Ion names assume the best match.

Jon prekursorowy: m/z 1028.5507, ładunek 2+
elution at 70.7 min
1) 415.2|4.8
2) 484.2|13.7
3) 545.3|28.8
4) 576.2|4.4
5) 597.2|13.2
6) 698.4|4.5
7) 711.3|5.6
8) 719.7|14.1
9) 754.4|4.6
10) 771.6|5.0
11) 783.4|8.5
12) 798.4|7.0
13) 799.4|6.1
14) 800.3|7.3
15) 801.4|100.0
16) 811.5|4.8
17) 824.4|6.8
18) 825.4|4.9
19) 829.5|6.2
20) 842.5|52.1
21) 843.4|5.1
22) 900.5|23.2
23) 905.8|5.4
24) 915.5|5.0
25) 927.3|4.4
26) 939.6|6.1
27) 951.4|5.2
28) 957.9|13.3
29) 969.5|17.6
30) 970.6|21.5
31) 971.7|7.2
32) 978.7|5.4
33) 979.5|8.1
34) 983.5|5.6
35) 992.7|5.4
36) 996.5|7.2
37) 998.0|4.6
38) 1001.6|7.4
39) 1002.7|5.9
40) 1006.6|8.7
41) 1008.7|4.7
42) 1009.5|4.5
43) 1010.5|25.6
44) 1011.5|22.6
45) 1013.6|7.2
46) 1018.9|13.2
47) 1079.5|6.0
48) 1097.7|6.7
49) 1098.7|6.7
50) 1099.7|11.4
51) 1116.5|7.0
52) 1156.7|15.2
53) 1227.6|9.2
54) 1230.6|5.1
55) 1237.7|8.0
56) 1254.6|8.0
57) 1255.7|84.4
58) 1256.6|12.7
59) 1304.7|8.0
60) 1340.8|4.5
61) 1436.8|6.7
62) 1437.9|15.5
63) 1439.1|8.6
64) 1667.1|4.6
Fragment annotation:
mz,ion
576.2,y_4
801.4,y_6
900.5,y_7
1099.7,y_9
1227.6,y_10
1340.8,y_11
829.5,b_8
1156.7,b_11
1255.7,b_12
783.4,y_6-H2O
698.4,b_7-H2O
811.5,b_8-H2O
939.6,b_9-H2O
1237.7,b_12-H2O
1010.5,y_8-H2O or b_10-H2O
1256.6,b_12 iso1
Best candidate: VITALSMLQAQVPQWQDK
Confidence: 0.90
Modifications: none
Molecular formula: C92H150N24O27S
Precursor mass error: +2.2 ppm
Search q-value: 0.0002
Protein's organism: Acidithiobacillus caldus
Neutral mass: 2055.087 Da

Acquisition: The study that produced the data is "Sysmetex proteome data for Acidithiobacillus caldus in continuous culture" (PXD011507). Sample organism: Acidithiobacillus caldus. Reference proteome of the acidophilic sulfur-oxidising bacterium Acidithiobacillus caldus grown axenically in continuous culture, part of a biomining project studying planktonic and biofilm cells of single and mixed acidophile cultures on chalcopyrite. Conditions of this sample: strain: DSM 8584; genome: GCF_000175575.2; setting: axenic continuous culture, 38 °C; medium: Mackintosh basal salt medium with 5 mM potassium tetrathionate, pH 2.0. Proteins were proteolysed with trypsin. Fragment spectra were generated by CID and measured on LTQ Orbitrap Elite. Fragment tolerance: 0.5 m/z.